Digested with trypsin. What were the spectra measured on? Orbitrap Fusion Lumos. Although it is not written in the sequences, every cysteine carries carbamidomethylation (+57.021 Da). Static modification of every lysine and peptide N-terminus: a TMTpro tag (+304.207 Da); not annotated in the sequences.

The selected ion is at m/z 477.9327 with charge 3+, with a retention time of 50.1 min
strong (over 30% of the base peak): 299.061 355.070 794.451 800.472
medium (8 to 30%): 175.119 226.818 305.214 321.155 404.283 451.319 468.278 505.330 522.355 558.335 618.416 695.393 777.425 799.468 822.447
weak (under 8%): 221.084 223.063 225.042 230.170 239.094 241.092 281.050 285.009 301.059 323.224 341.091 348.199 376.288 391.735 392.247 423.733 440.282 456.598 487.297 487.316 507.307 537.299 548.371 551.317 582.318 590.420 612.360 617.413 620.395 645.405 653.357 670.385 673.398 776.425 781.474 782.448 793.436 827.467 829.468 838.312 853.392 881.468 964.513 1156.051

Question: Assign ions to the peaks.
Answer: {"y5": 558.34, "y1": 175.12, "b1": 404.28, "y6": 695.39, "tag ion": 305.21, "y6^2": 348.20, "y4": 487.30, "a1": 376.29, "precursor-64^3": 456.60, "b2-64": 487.32, "y8-64": 964.51, "b2": 551.32, "b3-64": 673.40, "y7": 881.47}

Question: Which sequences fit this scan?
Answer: VM(+15.99)WHAAQIR
Reliability: 0.99